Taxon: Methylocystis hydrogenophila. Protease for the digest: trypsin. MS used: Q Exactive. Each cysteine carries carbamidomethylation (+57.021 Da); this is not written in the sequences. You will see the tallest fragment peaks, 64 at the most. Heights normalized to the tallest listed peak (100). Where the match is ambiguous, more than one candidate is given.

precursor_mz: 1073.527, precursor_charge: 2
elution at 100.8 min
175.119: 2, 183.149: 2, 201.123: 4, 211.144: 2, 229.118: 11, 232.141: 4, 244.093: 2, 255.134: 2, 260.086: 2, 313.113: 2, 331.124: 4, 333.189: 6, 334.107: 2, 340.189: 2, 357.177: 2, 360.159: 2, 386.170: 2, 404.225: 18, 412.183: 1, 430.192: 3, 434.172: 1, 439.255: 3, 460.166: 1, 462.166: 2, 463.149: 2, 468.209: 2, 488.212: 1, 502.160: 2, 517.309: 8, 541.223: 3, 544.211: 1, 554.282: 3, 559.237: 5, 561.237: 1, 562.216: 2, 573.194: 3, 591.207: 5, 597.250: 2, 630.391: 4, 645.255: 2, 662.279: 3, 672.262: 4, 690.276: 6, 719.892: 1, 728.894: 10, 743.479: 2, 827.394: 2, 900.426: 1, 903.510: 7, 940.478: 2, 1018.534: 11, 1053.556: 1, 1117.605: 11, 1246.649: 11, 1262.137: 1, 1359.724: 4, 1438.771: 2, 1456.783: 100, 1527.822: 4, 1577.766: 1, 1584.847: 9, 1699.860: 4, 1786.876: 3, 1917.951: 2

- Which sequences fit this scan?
  1) VEMSDGAPLEVDCLLIATGR [0.99]

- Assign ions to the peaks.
  - y1+, 175.12
- y2+, 232.14
- y3+, 333.19
- y4+, 404.23
- y5+, 517.31
- y6+, 630.39
- y7+, 743.48
- y8+, 903.51
- y9+, 1018.53
- y10+, 1117.61
- y11+, 1246.65
- y12+, 1359.72
- y13+, 1456.78
- y13++, 728.89
- y14+, 1527.82
- y15+, 1584.85
- y16+, 1699.86
- y18+, 1917.95
- b2+, 229.12
- b3+, 360.16
- b5+, 562.22
- b7+, 690.28
- y13-H2O+, 1438.77
- y13-H2O++, 719.89
- b5-H2O+, 544.21
- b7-H2O+, 672.26
- a2+, 201.12
- a7+, 662.28
- internal PL-CO, 183.15
- internal PL, 211.14
- internal DGA, 244.09
- internal SDG, 260.09
- internal SDGA, 331.12
- internal MSD, 334.11
- internal PLE, 340.19
- internal PLEV, 439.26
- internal EMSD, 463.15
- internal PLEVD, 554.28

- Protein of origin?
  Glutathione reductase (gor, A0ABX6EKX1, Methylocystis rosea), residues 244 to 263.

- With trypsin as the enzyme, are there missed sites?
  No site was missed.

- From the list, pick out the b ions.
  b2, b3, b5 and b7.